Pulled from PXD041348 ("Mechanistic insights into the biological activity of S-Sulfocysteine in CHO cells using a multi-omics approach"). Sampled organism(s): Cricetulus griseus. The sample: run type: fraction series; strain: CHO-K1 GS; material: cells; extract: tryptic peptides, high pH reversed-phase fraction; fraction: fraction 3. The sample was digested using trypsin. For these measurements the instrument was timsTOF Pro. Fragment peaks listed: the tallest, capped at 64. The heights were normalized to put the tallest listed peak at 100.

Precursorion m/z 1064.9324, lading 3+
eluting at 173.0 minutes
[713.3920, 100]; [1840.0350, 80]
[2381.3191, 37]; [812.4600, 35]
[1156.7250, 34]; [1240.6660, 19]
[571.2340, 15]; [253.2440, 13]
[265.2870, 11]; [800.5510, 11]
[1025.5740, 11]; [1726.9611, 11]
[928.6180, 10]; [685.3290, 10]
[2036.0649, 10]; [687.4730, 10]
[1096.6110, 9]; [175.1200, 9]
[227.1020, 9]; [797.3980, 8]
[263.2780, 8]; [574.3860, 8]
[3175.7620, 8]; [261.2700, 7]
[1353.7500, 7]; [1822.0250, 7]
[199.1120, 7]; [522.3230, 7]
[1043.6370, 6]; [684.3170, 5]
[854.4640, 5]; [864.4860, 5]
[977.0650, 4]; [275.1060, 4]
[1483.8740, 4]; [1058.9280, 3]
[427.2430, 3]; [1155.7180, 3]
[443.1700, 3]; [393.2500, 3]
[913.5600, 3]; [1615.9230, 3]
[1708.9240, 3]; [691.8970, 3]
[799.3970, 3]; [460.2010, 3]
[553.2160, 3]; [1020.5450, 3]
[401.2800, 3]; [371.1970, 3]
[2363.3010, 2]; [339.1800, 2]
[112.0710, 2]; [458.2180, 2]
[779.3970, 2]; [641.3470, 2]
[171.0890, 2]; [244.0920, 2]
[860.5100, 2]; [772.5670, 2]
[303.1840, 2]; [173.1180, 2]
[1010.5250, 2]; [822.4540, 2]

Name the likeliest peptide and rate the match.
{"(tmtpro)-LGVLLQDLPETDQLLGSANVVPEALQR": "confident"}

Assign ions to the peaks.
m/z 713.3920: y(6)
m/z 1840.0350: b(14)
m/z 2381.3191: b(20)
m/z 812.4600: y(7)
m/z 1156.7250: b(8)
m/z 1240.6660: y(12)
m/z 571.2340: PETDQ internal
m/z 800.5510: b(5)
m/z 1025.5740: y(9)
m/z 1726.9611: b(13)
m/z 928.6180: b(6)
m/z 687.4730: b(4)
m/z 1096.6110: y(10)
m/z 175.1200: y(1)
m/z 227.1020: PE internal
m/z 574.3860: b(3)
m/z 1353.7500: y(13)
m/z 1822.0250: b(14)-H2O
m/z 1043.6370: b(7)
m/z 684.3170: PETDQL internal
m/z 1483.8740: b(11)
m/z 1058.9280: precursor-H2O^3
m/z 1708.9240: b(13)-H2O
m/z 2363.3010: b(20)-H2O
m/z 244.0920: QD internal
m/z 772.5670: a(5)
m/z 1010.5250: y(19)-NH3^2